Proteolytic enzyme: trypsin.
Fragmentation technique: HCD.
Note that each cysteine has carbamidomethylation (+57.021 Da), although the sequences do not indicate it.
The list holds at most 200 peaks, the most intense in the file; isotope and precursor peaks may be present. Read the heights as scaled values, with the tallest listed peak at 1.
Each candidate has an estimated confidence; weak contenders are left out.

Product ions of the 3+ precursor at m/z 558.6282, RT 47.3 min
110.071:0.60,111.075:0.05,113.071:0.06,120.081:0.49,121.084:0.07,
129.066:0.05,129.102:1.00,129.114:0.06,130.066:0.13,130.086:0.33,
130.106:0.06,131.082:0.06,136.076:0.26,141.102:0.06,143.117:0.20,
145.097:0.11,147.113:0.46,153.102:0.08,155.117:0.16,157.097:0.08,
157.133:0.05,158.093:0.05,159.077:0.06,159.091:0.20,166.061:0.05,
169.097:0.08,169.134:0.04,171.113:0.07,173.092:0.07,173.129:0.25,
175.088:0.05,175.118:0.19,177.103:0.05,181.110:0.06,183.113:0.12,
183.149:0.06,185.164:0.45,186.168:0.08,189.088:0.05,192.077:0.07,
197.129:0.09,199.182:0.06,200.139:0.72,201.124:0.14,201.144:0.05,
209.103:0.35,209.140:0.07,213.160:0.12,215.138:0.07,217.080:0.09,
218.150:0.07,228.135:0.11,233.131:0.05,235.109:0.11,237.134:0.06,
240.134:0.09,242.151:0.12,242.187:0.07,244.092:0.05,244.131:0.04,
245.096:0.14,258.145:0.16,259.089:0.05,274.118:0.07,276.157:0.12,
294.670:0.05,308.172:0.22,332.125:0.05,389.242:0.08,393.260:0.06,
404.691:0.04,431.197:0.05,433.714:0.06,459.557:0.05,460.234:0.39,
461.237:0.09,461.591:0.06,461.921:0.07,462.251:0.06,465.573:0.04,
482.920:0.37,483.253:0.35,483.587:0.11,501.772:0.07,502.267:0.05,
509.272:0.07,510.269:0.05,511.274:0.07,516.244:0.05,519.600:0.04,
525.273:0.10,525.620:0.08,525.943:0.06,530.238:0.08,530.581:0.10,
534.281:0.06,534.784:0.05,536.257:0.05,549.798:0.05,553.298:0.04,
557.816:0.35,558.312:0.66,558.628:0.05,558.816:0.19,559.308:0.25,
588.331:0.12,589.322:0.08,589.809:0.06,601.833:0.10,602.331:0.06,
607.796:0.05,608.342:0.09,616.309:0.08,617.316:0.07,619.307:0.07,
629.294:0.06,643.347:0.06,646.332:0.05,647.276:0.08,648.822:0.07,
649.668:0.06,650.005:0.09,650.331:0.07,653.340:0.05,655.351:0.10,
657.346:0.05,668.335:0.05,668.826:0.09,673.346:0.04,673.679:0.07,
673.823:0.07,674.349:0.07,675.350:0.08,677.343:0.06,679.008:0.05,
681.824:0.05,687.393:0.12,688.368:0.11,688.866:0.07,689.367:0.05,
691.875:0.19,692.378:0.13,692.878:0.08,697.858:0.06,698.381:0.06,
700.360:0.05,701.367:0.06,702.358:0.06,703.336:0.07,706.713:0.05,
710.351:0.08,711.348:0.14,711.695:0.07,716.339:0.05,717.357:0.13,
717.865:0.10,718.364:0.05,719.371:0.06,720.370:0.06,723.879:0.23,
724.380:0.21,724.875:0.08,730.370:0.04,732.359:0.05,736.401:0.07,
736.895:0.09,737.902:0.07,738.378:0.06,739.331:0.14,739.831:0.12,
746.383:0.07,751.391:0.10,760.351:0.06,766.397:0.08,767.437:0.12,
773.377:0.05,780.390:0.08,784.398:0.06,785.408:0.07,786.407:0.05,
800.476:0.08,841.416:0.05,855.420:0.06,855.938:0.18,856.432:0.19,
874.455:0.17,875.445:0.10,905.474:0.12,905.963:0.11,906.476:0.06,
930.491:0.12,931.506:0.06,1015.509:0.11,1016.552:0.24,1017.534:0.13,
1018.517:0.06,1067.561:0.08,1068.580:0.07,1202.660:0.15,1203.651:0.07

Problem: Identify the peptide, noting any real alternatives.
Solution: NLPM[Oxidation]SVTDIVKPGMR, 0.99

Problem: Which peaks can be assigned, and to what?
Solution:
mz,ion
129.114,R immonium
158.093,y1-NH3+
175.118,y1+
200.139,a2+
201.144,a2+ 13C
228.135,b2+
294.670,y5++
460.234,y4+
461.237,y4+ 13C
482.920,y13+++
483.253,y13+++ 13C
483.587,y13+++ 13C2
549.798,y10-NH3++
558.628,parent+++
588.331,y5+
601.833,y11++
602.331,y11++ 13C
643.347,y12-CH4SO++
675.350,y12++
687.393,y6+
691.875,y13-CH4SO++
692.378,y13-CH4SO++ 13C
692.878,y13-CH4SO++ 13C2
723.879,y13++
724.380,y13++ 13C
800.476,y7+
1016.552,y9+
1202.660,y11+